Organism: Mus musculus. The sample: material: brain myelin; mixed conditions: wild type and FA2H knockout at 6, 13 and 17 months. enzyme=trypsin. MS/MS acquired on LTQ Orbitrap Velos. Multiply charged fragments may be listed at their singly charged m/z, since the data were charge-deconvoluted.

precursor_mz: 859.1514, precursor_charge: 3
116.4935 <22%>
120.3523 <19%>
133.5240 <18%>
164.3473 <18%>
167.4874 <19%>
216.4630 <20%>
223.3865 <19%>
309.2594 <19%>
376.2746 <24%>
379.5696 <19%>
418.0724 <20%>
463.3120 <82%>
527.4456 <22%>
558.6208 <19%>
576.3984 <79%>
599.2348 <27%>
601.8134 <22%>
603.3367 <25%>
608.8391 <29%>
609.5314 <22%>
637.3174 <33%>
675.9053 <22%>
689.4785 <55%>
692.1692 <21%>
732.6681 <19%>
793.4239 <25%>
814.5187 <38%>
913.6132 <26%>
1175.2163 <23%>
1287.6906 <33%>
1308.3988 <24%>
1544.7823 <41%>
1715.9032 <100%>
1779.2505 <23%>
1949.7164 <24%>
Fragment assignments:
376.2746 y1
463.3120 y2
576.3984 y3
689.4785 y4
814.5187 b5
1287.6906 b10
1544.7823 b12
Best candidate: (tmt)-NLPLFSEGEAQELTQILSK(tmt) (fairly high, 90%)
Error: +0.5 ppm
Explained intensity: 33%
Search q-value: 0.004
From protein: Synaptosomal-associated protein 47 (Snap47, Q8R570)
Residues: 351-369
Organism: Mus musculus